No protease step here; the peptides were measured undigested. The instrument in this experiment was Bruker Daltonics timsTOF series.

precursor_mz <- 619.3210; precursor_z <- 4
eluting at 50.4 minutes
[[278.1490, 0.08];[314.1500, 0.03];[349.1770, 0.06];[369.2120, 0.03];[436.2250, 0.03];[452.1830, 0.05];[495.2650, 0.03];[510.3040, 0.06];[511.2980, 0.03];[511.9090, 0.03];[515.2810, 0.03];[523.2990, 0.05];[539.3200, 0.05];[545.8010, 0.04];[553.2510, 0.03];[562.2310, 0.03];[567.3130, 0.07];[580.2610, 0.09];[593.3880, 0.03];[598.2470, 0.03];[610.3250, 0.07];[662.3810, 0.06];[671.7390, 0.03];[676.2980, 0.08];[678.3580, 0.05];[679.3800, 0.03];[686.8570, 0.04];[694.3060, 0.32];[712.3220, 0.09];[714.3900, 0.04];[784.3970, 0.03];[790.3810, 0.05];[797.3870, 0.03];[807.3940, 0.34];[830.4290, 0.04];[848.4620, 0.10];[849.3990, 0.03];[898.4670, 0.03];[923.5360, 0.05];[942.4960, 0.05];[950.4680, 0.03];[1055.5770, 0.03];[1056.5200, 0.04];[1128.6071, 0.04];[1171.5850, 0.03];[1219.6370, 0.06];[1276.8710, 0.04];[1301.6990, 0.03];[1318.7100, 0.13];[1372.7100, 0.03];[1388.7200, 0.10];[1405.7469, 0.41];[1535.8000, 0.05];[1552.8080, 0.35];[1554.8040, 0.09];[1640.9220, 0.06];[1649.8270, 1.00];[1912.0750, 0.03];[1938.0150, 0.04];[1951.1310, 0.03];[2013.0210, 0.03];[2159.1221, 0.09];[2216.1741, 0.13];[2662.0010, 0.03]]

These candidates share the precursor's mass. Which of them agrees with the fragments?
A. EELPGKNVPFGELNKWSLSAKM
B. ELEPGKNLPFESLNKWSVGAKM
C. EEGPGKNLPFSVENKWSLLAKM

C, namely EEGPGKNLPFSVENKWSLLAKM. The matched b and y ions number 4 for A, 4 for B and 16 for C.

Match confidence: 99%
What each peak is: y14 (1649.8270), y12 (1405.7469), y13 (1552.8080), b8-H2O (807.3940), b7-H2O (694.3060), y11 (1318.7100), y20 (2216.1741), y12-NH3 (1388.7200), y7 (848.4620), b7 (712.3220), y19 (2159.1221), b6-H2O (580.2610), y2 (278.1490), y10(2+) (610.3250), y10 (1219.6370), y3 (349.1770), y6 (662.3810), int PGKNL (510.3040), b5-H2O (452.1830), y13-NH3 (1535.8000), y9(2+) (545.8010), y7-H2O (830.4290), b17(2+) (950.4680), b18 (2013.0210), y11-NH3 (1301.6990)